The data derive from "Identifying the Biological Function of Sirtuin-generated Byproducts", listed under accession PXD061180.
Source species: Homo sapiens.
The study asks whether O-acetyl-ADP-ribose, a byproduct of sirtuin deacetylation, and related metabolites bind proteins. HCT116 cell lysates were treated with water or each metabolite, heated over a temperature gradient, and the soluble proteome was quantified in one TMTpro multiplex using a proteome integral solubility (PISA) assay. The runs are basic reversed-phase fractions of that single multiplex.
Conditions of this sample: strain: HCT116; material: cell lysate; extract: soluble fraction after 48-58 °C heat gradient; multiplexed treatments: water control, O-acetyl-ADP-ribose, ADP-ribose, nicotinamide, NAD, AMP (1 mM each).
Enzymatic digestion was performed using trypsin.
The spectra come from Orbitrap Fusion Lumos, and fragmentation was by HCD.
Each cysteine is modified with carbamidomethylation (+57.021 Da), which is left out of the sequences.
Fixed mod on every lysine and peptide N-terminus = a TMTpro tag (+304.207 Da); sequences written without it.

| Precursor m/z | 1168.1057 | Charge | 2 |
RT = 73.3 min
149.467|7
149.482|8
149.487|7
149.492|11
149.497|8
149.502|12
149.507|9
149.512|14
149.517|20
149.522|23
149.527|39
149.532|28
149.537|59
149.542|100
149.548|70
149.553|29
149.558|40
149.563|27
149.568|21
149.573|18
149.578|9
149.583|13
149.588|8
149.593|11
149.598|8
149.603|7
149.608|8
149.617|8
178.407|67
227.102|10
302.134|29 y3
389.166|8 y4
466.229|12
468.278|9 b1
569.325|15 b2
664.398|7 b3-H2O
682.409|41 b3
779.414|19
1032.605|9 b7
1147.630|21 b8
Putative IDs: {"YTLPPGVDPTQVSSSLSPEG": "90%"}
Molecular formula: C97[13C]7H164N22[15N]2O36
Mass error: +2.3 ppm
Explained intensity: 16%
Bonds covered: 7 of 19
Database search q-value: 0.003
Protein match: Heat shock protein beta-1 (HSPB1, P04792)
Precursor neutral mass: 2334.197 Da
Order not shown by the fragments: P4-V7, P9-L16, P18-G20